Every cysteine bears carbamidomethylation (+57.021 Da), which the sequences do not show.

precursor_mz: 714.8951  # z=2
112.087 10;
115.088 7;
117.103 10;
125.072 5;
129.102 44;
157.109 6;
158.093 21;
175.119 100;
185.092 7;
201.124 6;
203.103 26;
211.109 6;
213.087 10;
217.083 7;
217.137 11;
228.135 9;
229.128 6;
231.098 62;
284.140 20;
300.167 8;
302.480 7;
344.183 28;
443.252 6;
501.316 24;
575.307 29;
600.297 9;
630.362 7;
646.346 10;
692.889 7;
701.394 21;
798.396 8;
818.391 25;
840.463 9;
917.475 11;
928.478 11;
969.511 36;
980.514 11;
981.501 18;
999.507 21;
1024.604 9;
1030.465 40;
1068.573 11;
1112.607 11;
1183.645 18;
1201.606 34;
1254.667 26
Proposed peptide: TELVERAEAIAAR, 0.99
Theoretical neutral mass: 1427.7732 Da; Precursor error: +1.7 ppm; Matched intensity: 60%; Bond coverage: 10 of 12; Precursor neutral mass: 1427.776 Da; Residues whose order the peaks leave open: T1-E2, E5-R6
Peak identities: [(112.087, "imm R-NH3"), (157.109, "y1-H2O"), (158.093, "y1-NH3"), (175.119, "y1"), (203.103, "a2"), (213.087, "b2-H2O"), (229.128, "y2-NH3"), (231.098, "b2"), (300.167, "y3-NH3"), (344.183, "b3"), (443.252, "b4"), (501.316, "y5"), (630.362, "y6"), (701.394, "y7"), (840.463, "y8-NH3"), (928.478, "b8"), (969.511, "y9-NH3"), (981.501, "b9-H2O"), (999.507, "b9"), (1068.573, "y10-NH3"), (1112.607, "b10"), (1183.645, "b11"), (1254.667, "b12")]
Another precursor seems to contribute: LDDKGAPTVTIPDGDAPTETK [z=3] - y5 575.307, b6 600.297, y6 646.346, b8 798.396, y8 818.391, y10 1030.465

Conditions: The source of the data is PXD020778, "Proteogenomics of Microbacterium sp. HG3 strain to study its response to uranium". The sample was obtained from Microbacterium sp. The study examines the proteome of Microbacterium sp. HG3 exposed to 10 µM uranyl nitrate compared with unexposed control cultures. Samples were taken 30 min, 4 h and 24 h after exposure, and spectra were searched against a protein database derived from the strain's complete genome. Sample details: strain: HG3. Digestion enzyme: trypsin. Spectra from Q Exactive HF.